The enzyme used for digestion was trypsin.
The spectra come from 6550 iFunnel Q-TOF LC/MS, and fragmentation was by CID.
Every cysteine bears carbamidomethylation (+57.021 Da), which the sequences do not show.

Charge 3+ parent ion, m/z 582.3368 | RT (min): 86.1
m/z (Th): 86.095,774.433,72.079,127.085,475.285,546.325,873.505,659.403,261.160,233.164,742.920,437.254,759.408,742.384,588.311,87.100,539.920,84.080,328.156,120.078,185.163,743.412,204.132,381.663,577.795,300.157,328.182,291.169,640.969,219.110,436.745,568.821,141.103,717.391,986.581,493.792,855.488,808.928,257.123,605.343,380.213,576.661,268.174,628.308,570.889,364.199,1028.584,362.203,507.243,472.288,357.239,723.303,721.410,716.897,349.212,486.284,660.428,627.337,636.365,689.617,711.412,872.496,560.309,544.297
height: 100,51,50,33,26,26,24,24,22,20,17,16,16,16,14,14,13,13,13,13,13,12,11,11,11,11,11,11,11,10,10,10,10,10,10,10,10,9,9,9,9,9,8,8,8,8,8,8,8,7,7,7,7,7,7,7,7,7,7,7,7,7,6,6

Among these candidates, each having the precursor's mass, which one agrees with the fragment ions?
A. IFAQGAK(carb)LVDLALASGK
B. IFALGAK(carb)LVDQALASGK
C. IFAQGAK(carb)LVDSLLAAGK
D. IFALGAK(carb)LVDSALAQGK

It's A: IFAQGAK(carb)LVDLALASGK.

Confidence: 0.90
Fragment ions: 72.08 Imm-V; 84.08 Imm-K-NH3; 86.10 Imm-L/I; 87.10 Imm-L/I+i; 120.08 Imm-F; 204.13 y2; 219.11 int FA; 233.16 a2; 257.12 int AQG; 261.16 b2; 291.17 y3; 362.20 y4; 380.21 b7^2; 436.75 b8^2; 437.25 y9^2; 475.29 y5; 486.28 b9^2; 493.79 y10^2; 546.33 y6; 576.66 parent-NH3^3; 588.31 b6; 627.34 b12-NH3^2; 659.40 y7; 742.38 b7-NH3; 742.92 y15^2; 759.41 b7; 774.43 y8; 855.49 b8-NH3; 872.50 b8; 873.51 y9; 986.58 y10